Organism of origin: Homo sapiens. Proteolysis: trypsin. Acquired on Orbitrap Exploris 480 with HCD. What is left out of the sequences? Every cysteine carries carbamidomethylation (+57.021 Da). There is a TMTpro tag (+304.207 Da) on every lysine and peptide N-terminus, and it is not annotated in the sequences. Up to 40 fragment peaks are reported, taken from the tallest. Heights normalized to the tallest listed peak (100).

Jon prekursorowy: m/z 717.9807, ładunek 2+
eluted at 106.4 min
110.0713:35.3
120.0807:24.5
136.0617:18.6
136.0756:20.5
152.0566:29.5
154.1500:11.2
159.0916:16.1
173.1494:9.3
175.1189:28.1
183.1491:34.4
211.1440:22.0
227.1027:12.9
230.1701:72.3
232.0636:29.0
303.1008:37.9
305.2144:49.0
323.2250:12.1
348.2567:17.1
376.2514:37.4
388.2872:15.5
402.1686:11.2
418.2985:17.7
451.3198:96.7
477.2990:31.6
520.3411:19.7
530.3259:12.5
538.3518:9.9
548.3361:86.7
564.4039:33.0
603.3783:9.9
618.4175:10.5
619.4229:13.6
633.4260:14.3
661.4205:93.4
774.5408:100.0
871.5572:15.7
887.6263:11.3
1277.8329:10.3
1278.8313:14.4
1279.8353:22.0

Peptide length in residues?
8 amino acid residues.

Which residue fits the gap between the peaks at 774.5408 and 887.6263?
The peaks are 113.0855 apart, matching leucine or isoleucine (L/I) with residue mass 113.0841.

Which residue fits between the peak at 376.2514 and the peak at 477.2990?
Gap 101.0476: threonine (T), residue mass 101.0477.

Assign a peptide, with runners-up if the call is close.
1. ATALPLLK (very strong)

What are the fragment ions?
183.1491: internal LP-28; 211.1440: internal LP; 305.2144: cleaved tag; 348.2567: a1; 376.2514: b1; 451.3198: y1; 477.2990: b2; 520.3411: a3; 530.3259: b3-18; 548.3361: b3; 564.4039: y2; 633.4260: a4; 661.4205: b4; 774.5408: y4; 871.5572: b6; 887.6263: y5

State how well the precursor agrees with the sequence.
From the calculated m/z, 717.9806, an error of +0.1 ppm follows.

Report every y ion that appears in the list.
y1, y2, y4 and y5.